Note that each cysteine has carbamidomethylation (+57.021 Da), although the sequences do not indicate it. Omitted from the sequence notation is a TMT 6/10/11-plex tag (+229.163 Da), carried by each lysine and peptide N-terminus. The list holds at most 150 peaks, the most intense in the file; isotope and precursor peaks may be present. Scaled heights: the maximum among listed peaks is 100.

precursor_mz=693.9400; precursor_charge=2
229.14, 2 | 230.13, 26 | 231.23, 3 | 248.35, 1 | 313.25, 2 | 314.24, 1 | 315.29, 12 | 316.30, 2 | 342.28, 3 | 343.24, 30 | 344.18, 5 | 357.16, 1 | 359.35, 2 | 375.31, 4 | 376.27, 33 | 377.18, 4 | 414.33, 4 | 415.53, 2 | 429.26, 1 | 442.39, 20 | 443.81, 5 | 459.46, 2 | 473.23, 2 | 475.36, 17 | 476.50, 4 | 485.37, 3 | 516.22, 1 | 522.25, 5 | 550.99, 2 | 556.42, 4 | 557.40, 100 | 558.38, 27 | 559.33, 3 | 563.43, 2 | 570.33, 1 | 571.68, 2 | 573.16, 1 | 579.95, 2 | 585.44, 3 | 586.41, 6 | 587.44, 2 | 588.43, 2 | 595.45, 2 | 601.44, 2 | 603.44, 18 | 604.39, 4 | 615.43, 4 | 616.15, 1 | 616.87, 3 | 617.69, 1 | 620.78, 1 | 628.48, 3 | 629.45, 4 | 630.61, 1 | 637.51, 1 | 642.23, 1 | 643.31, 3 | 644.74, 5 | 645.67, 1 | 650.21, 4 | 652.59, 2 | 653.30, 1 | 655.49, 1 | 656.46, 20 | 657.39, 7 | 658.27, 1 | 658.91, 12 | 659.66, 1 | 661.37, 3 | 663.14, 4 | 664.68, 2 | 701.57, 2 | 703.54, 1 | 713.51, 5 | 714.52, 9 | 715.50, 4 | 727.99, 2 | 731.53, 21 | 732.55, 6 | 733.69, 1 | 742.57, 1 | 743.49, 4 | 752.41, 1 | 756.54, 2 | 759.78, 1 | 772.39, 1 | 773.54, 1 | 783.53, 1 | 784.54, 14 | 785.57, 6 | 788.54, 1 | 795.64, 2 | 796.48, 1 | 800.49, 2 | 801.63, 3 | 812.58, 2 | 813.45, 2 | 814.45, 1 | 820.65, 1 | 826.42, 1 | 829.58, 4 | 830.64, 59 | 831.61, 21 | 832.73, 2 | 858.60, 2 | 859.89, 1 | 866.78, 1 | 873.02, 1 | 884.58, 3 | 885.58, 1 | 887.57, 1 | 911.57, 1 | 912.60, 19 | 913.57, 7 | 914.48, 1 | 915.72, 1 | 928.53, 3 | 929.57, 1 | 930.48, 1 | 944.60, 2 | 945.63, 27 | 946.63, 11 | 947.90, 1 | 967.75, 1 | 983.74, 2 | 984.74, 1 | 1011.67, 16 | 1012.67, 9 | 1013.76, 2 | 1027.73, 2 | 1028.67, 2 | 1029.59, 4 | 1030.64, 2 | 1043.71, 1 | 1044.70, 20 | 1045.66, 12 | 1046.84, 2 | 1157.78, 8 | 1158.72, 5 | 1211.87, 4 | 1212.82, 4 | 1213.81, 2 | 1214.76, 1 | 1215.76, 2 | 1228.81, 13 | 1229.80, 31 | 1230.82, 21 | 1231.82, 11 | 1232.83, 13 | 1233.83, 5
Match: LVDVQQVK (99%)
Elemental formula: C57[13C]8H113N13[15N]2O17
Monoisotopic mass: 1385.8648 Da
Bond coverage: 7 of 7
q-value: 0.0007
Protein: Proteasome alpha-type subunits domain-containing protein (PECAL_3P12250, A0A8J2SQ24)
Protein positions: 57-64
Protein's organism: Pelagomonas calceolata
Neutral mass: 1385.865 Da
Identified fragments: 315.29 a1, 343.24 b1, 359.35 y1-17, 376.27 y1, 377.18 y1 isotope, 414.33 a2, 442.39 b2, 475.36 y2, 476.50 y2 isotope, 557.40 b3, 558.38 b3 isotope, 585.44 y3-18, 586.41 y3-17, 587.44 y3-17 isotope, 603.44 y3, 604.39 y3 isotope, 628.48 a4, 656.46 b4, 657.39 b4 isotope, 713.51 y4-18, 714.52 y4-17, 715.50 y4-17 isotope, 731.53 y4, 732.55 y4 isotope, 756.54 a5, 784.54 b5, 785.57 b5 isotope, 812.58 y5-18, 830.64 y5, 831.61 y5 isotope, 884.58 a6, 912.60 b6, 913.57 b6 isotope, 945.63 y6, 946.63 y6 isotope, 1011.67 b7, 1012.67 b7 isotope, 1044.70 y7, 1045.66 y7 isotope

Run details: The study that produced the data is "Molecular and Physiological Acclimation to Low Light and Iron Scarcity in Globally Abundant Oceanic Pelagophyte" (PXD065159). organism=Pelagomonas calceolata. Digestion: trypsin. Measured on LTQ Orbitrap Velos (CID). Low-resolution MS/MS; allow 0.5 m/z on fragment masses.